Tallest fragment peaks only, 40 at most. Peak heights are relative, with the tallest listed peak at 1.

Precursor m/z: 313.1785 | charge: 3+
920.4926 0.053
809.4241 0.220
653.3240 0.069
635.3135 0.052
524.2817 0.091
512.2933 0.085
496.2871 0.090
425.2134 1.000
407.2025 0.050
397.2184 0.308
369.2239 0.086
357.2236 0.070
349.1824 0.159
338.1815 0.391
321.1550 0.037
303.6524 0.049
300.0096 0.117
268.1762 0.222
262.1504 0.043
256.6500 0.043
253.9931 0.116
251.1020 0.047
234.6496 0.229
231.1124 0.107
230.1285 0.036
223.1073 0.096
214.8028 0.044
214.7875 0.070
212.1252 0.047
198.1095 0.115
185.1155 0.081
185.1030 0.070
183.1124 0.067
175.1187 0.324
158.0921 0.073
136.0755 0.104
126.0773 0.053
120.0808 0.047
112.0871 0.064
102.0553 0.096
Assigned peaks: y1 +R (175.1187), y2 +Y (338.1815), y3 +S (425.2134), y4 +V (524.2817), y5 +E (653.3240), y6 +R (809.4241), y1-NH3 (158.0921), y2-NH3 (321.1550), y3-H2O (407.2025), y5-H2O (635.3135), b2-NH3 (268.1762), b3-NH3 (397.2184), b4-NH3 (496.2871), SY-CO internal (223.1073), SY internal (251.1020), E immonium (102.0553), R-NH3 immonium (112.0871), Y immonium (136.0755)
Best candidate: KREVSYR
Assignment confidence: very strong, 99%
Other candidates: none found
Modified residues: none
Chemical formula: C40H68N14O12
Calculated mass: 936.5141 Da
Mass error: -0.5 ppm
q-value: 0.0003
Observed mass: 936.514 Da
Residues whose order the peaks leave open: none

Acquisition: Taxon: Synechocystis sp. PCC 6803. Experimental condition: strain: PCC 6803 wild type; material: cells; genotype: wild type carrying rhamnose-inducible FLAG-tagged protein plasmid; medium: CD medium, high-density cultivation; time: 24 h after rhamnose induction; extract: anti-FLAG co-immunoprecipitation eluate. The proteins underwent trypsin digestion. Measurements were performed with Q Exactive HF as the instrument. Multiply charged fragments may be listed at their singly charged m/z, since the data were charge-deconvoluted.